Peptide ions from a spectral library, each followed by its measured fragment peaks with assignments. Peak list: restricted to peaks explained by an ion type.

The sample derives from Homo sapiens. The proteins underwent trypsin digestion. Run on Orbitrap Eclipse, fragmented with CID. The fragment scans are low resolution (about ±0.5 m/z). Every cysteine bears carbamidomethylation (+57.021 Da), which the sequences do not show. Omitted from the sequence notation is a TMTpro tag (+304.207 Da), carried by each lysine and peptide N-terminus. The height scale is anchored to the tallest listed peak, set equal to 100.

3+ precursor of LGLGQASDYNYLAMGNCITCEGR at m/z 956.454
m=521.22;h=16.8 "y4"
m=599.25;h=8.2 "y10++"
m=622.30;h=28.8 "y5"
m=634.89;h=9.6 "y11++"
m=735.45;h=9.3 "y6"
m=744.04;h=95.4 "b11++"
m=800.45;h=59.2 "b12++"
m=836.01;h=100.0 "b13++"
m=844.58;h=12.5 "b6"
m=895.46;h=25.2 "y7"
m=896.62;h=10.5 "y7 M+1"
m=901.66;h=20.7 "b14++"
m=930.14;h=28.7 "b15++"
m=987.29;h=22.7 "b16++"
m=1009.47;h=18.8 "y8"
m=1049.46;h=18.2 "y9-NH3"
m=1066.53;h=66.7 "y9"
m=1067.55;h=25.9 "y9 M+1"
m=1123.88;h=11.8 "b18++"
m=1180.58;h=7.9 "y10-NH3"
m=1197.50;h=37.5 "y10"
m=1198.51;h=12.4 "y10 M+1"
m=1209.67;h=15.0 "b9"
m=1268.51;h=17.7 "y11"
m=1323.75;h=12.0 "b10"
m=1381.62;h=14.2 "y12"
m=1486.86;h=8.4 "b11"
m=1599.89;h=8.7 "b12"
m=1670.92;h=8.4 "b13"
m=1801.96;h=8.3 "b14"
Confidence: near certain